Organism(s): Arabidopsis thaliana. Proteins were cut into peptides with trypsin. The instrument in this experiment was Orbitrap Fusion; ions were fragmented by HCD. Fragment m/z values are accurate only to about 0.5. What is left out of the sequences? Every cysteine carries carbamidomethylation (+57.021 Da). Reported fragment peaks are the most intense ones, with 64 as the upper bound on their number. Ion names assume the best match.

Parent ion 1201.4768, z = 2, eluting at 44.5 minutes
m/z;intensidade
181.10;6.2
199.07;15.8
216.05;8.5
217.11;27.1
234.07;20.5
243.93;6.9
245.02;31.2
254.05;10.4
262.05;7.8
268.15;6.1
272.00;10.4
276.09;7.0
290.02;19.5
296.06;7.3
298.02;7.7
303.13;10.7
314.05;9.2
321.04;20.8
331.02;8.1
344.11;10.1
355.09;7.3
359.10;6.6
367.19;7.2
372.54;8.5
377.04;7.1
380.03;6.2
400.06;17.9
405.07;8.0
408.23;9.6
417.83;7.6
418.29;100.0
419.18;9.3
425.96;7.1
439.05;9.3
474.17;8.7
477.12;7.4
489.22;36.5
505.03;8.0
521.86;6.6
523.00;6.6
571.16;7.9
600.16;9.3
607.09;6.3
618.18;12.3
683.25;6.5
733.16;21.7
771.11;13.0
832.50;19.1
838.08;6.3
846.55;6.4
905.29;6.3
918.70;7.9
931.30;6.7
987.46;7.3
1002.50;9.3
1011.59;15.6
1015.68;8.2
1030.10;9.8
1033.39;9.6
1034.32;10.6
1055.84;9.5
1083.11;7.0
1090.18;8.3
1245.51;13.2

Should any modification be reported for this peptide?
No modification to report.

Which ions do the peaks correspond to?
234.07 is y2, 321.04 is y3, 418.29 is y4, 489.22 is y5, 618.18 is y6, 733.16 is y7, 832.50 is y8, 1002.50 is y10, 1245.51 is y13, 245.02 is b2, 408.23 is b3, 523.00 is b4, 683.25 is b5, 216.05 is y2-H2O, 303.13 is y3-H2O, 600.16 is y6-H2O, 505.03 is b4-H2O, 380.03 is a3, 217.11 is a2 or y2-NH3, 419.18 is y4 iso1

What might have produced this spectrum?
DEYDCESEEGGEAVVDEAPSSK
ID confidence: confident
Competing matches: none found

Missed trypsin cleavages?
Missed sites: 0.

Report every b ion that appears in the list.
b2, b3, b4 and b5.

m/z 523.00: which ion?
The annotation at m/z 523.00 is b4, which stands for the first 4 residues (DEYD), charge 1+.